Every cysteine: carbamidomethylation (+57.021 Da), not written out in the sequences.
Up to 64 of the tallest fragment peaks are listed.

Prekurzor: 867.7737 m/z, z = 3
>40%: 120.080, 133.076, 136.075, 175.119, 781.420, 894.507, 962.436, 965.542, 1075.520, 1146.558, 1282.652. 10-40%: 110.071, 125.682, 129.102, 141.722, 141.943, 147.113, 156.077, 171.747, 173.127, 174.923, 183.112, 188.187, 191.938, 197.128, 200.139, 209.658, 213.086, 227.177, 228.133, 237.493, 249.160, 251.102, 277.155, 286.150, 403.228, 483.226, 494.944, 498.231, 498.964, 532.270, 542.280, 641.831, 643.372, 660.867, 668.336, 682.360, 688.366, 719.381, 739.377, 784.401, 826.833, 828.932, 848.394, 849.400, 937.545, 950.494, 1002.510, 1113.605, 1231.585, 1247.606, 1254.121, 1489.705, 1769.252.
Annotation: 175.119 is y1 +R, 403.228 is y3 +LD, 532.270 is y4 +E, 688.366 is y6 +GV, 848.394 is y7 +C, 962.436 is y8 +N, 1075.520 is y9 +L, 1146.558 is y10 +A, 1247.606 is y11 +T, 1489.705 is y14 +GGQ, 286.150 is b2 +ER, 498.231 is b4 +PD, 668.336 is b6 +GI, 781.420 is b7 +L, 894.507 is b8 +L, 965.542 is b9 +A, 719.381 is b14-H2O^2+, 937.545 is a9, 200.139 is internal LN-CO, 213.086 is internal PD, 227.177 is internal IL, 228.133 is internal LN, 120.080 is immonium F, 849.400 is y7 isotope
Shortlist: {"ERPDGILLAFGGQTALNCGVELDR": 0.99}
Mods: only the fixed ones
Formula: C111H181N33O37S
Precursor mass error: -0.9 ppm
Neutral mass: 2600.299 Da
Residues whose order the peaks leave open: E1-R2, P3-D4, G5-I6, G11-Q13, G19-V20, L22-D23

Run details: The origin of the sample is Prevotella intermedia ATCC 25611 = DSM 20706. The proteins underwent trypsin digestion. Mass spectrometer used: Orbitrap Fusion Lumos.